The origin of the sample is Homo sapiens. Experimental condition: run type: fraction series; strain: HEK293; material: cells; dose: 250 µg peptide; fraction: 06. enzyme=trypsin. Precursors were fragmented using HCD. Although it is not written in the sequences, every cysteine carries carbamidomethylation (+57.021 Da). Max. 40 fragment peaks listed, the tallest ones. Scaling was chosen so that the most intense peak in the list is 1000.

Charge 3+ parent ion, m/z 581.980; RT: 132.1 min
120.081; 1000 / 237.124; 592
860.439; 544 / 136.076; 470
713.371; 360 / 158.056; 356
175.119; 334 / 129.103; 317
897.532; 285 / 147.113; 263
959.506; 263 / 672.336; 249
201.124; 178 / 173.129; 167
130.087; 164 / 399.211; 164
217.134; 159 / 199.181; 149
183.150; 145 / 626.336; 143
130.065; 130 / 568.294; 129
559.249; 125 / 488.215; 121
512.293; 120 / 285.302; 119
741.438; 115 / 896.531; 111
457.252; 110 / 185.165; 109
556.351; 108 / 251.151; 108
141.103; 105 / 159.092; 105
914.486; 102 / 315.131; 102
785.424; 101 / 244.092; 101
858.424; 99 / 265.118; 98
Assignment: IPFN[+0.9840]QALVFSNLHSR, 60%; IPFNQ[+0.9840]ALVFSNLHSR, 30%
Localization is not certain.
Protein's organism: Homo sapiens | Neutral mass: 1742.918 Da
Annotated peaks (top candidate):
120.081; 1000 imm(F) / 237.124; 592 ?
860.439; 544 y7 / 136.076; 470 ?
713.371; 360 y6 / 158.056; 356 ?
175.119; 334 y1 / 129.103; 317 ?
897.532; 285 ? / 147.113; 263 ?
959.506; 263 y8 / 672.336; 249 b6
201.124; 178 ? / 173.129; 167 ?
130.087; 164 ? / 399.211; 164 y3
217.134; 159 ? / 199.181; 149 ?
183.150; 145 a2 / 626.336; 143 y5
130.065; 130 ? / 568.294; 129 ?
559.249; 125 internal PFN[+0.9840]QA / 488.215; 121 internal PFN[+0.9840]Q
512.293; 120 y4 / 285.302; 119 ?
741.438; 115 ? / 896.531; 111 ?
457.252; 110 ? / 185.165; 109 ?
556.351; 108 ? / 251.151; 108 internal LH
141.103; 105 ? / 159.092; 105 ?
914.486; 102 ? / 315.131; 102 internal N[+0.9840]QA
785.424; 101 b7 / 244.092; 101 internal N[+0.9840]Q
858.424; 99 ? / 265.118; 98 ?